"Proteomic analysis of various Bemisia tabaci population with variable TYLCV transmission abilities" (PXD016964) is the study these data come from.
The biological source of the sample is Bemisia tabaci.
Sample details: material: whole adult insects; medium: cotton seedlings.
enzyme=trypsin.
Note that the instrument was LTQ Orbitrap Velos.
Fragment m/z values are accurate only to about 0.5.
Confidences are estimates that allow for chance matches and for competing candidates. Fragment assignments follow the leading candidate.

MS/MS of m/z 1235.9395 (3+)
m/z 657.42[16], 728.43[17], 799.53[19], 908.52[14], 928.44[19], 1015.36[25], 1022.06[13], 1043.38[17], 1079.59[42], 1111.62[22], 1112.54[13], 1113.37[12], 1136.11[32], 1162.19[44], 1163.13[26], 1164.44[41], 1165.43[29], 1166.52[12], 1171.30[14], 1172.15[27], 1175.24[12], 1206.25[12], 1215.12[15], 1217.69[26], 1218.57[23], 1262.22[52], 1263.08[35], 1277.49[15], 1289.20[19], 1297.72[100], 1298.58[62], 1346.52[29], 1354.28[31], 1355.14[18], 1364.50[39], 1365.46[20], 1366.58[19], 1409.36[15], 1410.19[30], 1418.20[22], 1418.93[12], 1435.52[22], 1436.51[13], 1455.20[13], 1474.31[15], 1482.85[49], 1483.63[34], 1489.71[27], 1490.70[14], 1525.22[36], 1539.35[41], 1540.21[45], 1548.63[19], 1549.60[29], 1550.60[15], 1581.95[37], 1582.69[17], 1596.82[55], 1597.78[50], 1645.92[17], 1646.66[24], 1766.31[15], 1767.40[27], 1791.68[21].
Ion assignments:
657.42,y5
728.43,y6
799.53,y7
928.44,y8
1015.36,y9
1164.44,y10
1277.49,y11
1364.50,y12
1435.52,y13
1548.63,y14
1791.68,y17
1043.38,y20 2+
1111.62,y21 2+
1162.19,y22 2+
1262.22,y24 2+
1297.72,y25 2+
1354.28,y26 2+
1418.20,y27 2+
1482.85,y28 2+
1539.35,y29 2+
1596.82,y30 2+
908.52,b17 2+
1022.06,b20 2+
1079.59,b21 2+
1136.11,b22 2+
1215.12,b24 2+
1489.71,b29 2+
1525.22,b30 2+
1581.95,b31 2+
1645.92,b32 2+
1766.31,b34 2+
1217.69,y23-H2O 2+
1409.36,y27-H2O 2+
1206.25,b24-H2O 2+
1346.52,b26 2+ or y12-H2O
1646.66,y31 2+ or y15-NH3
1165.43,y10 iso1
1365.46,y12 iso1
1436.51,y13 iso1
Best match: LADDVDLEQIAAETHGHVGADLASLC[Methylthio]SEAALQQIR
Est. probability: 99%
Alternatives: none found
Modified residues: methylthio (MMTS) blocking on C26
Molecular formula: C155H253N45O56S2
Calculated monoisotopic mass: 3704.7774 Da
Explained intensity: 65%